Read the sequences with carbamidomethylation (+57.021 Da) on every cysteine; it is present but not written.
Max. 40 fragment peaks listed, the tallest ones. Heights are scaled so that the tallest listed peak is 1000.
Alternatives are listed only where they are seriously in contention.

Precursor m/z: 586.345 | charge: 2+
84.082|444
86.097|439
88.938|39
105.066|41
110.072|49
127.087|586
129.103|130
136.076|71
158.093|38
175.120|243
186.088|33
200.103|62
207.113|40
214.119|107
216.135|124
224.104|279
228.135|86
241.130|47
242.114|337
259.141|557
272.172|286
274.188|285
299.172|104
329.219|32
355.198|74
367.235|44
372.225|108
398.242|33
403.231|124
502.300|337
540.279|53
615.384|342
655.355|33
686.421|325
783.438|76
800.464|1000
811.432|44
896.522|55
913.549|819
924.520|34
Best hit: SK[Carbamyl]INAIVEVR (high)
Formula: C50H90N16O16
Calculated monoisotopic mass: 1170.6721 Da
Share of listed intensity explained: 69%
Bonds covered: 8 of 9
Protein match: Small ribosomal subunit protein eS1 (rps3ae, Q6LZG0)
Protein positions: 107-116
Protein's organism: Methanococcus maripaludis
Fragment assignments:
84.082|444 "?"
86.097|439 "imm. L/I"
88.938|39 "?"
105.066|41 "?"
110.072|49 "?"
127.087|586 "?"
129.103|130 "?"
136.076|71 "?"
158.093|38 "y1-NH3"
175.120|243 "y1"
186.088|33 "int NA"
200.103|62 "?"
207.113|40 "?"
214.119|107 "?"
216.135|124 "?"
224.104|279 "?"
228.135|86 "int IN"
241.130|47 "b2-H2O"
242.114|337 "b2-NH3"
259.141|557 "b2"
272.172|286 "?"
274.188|285 "y2"
299.172|104 "int INA"
329.219|32 "?"
355.198|74 "b3-NH3"
367.235|44 "?"
372.225|108 "b3"
398.242|33 "int NAIV"
403.231|124 "y3"
502.300|337 "y4"
540.279|53 "b5-NH3"
615.384|342 "y5"
655.355|33 "?"
686.421|325 "y6"
783.438|76 "y7-NH3"
800.464|1000 "y7"
811.432|44 "?"
896.522|55 "y8-NH3"
913.549|819 "y8"
924.520|34 "?"

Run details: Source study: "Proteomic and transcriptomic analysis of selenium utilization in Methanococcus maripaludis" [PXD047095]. organism=Methanococcus maripaludis. Sample conditions: strain: JJ (DSM 2067); genome: CP026606; material: cells; medium: McSe medium. The proteins had been digested by trypsin. Mass spectrometer: Q Exactive. Fragmentation method: HCD.